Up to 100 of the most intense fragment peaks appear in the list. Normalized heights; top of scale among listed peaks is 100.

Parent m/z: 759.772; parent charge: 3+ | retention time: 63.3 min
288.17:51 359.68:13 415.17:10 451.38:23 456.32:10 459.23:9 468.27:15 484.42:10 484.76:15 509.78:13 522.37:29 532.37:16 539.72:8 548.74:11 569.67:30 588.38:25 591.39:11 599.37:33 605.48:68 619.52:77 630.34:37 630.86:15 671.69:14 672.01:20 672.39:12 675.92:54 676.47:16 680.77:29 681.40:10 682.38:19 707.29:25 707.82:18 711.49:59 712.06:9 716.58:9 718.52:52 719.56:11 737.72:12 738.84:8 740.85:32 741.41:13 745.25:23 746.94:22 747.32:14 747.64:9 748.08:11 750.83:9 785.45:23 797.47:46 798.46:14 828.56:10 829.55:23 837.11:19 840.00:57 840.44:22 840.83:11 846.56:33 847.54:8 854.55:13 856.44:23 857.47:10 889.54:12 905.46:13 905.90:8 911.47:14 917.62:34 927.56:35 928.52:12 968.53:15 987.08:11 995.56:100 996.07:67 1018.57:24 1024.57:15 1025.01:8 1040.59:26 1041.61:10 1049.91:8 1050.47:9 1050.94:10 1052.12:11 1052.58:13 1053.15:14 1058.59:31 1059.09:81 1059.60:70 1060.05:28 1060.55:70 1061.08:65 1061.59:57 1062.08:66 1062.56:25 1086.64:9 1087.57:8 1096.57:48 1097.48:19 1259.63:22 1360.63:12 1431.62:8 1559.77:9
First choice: [+304.2071]-K[+304.2071]TENGVIAAGEPVDLR - 0.99
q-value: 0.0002; Precursor neutral mass: 2276.294 Da; Residues whose order the peaks leave open: K1-V6, G10-E11, P12-D14
Fragment ions: {"288.17": "y2", "484.42": "b3++ or y4-H2O", "599.37": "y5", "619.52": "b6++", "675.92": "b7++", "711.49": "b8++", "746.94": "b9++", "785.45": "y7", "840.00": "b11++", "856.44": "y8", "857.47": "y8 iso1", "927.56": "y9", "928.52": "y9 iso1", "995.56": "b14++", "1040.59": "y10", "1041.61": "y10 iso1", "1052.58": "b15++"}

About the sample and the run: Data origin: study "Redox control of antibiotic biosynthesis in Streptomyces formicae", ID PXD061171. The biological source of the sample is Streptomyces formicae. Conditions of this sample: material: whole-cell biomass; medium: SFM agar; time: 5 days growth. Protease: trypsin. Peptides were fragmented with CID and the spectra were recorded on Orbitrap Eclipse. Fragment masses are of low resolution, good to about 0.5 m/z.